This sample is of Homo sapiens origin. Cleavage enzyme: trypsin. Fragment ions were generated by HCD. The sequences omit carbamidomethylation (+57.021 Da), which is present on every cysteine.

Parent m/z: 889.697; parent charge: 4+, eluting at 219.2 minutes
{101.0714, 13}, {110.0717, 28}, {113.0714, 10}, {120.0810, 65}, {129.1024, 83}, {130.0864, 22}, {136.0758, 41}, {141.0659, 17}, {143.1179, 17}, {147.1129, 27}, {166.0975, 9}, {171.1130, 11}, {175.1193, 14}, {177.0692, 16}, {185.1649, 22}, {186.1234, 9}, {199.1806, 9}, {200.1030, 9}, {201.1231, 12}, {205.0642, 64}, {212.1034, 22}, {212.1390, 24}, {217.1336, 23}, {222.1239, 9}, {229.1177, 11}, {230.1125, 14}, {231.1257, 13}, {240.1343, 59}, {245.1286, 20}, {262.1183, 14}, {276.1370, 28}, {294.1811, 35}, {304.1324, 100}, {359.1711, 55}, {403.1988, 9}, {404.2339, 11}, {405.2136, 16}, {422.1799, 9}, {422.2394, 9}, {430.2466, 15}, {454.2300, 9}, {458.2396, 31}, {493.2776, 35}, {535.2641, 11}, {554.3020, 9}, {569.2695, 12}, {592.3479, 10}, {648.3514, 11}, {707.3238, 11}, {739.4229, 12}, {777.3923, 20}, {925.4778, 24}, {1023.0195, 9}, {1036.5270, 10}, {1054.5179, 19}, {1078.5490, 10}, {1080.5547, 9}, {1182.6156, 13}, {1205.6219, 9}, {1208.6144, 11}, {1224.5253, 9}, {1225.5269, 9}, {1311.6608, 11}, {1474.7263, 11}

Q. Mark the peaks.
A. 101.0714 = imm Q; 110.0717 = imm H; 120.0810 = imm F; 129.1024 = y1-18; 130.0864 = y1-17; 136.0758 = imm Y; 141.0659 = b2-64; 143.1179 = internal VA-28; 147.1129 = y1; 171.1130 = internal VA; 177.0692 = a2; 200.1030 = internal AQ; 201.1231 = internal VE-28; 205.0642 = b2; 217.1336 = internal PF-28; 229.1177 = internal VE; 240.1343 = b3-64; 245.1286 = internal PF; 262.1183 = internal FN; 276.1370 = a3; 294.1811 = y2; 304.1324 = b3; 359.1711 = internal PFN; 403.1988 = b4; 405.2136 = y3-17; 422.2394 = y3; 458.2396 = internal PFNV; 493.2776 = y4; 592.3479 = y5; 925.4778 = y8; 1023.0195 = y17^2; 1054.5179 = y9; 1182.6156 = y10; 1311.6608 = y11; 1474.7263 = y12

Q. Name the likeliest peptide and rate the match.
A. {"M(+15.99)GVVECAKHELLQPFNVLYEKEGEFVAQFK": "almost certain, 99%"}

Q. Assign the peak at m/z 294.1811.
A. You are looking at y2 at m/z 294.1811, which corresponds to the last 2 residues (FK), charge 1+.

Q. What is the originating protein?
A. Proliferation-associated protein 2G4 (PA2G4, Q9UQ80), residues 291 to 320.

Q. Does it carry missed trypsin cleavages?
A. 2 in total, after K8 and K21.